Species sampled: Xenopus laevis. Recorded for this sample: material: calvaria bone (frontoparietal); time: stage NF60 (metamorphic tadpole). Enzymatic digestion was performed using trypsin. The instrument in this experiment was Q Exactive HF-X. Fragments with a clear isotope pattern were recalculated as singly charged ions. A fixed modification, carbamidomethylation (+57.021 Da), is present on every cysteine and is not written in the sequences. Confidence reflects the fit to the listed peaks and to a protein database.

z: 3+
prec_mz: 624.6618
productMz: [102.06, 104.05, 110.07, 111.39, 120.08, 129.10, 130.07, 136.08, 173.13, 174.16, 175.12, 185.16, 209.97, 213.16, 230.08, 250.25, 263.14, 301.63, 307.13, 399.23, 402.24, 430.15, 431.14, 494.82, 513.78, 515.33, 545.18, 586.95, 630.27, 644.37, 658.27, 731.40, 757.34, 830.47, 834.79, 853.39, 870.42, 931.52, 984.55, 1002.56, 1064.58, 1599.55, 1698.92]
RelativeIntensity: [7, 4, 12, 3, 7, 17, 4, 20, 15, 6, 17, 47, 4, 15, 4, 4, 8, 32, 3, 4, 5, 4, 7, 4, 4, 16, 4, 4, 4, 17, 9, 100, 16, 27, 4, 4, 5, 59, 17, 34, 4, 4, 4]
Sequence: LVDAEDNIATVSELNLR, 0.99
Modifications: none
Elemental formula: C79H134N22O30
Cleavages seen: 11 of 16
Protein match: C-type lectin domain family 11 member A (clec11a.L, A0A1L8FNA5)
Taxon: Xenopus laevis
Neutral mass: 1870.964 Da
Labelled peaks:
102.06	imm(E)
175.12	y1
185.16	a2
213.16	b2
230.08	internal DN
399.23	b4
402.24	y3
430.15	internal AEDN
431.14	internal DAED
515.33	y4
644.37	y5
731.40	y6
757.34	b7
830.47	y7
853.39	b8-NH3
870.42	b8
931.52	y8
984.55	y9-H2O
1002.56	y9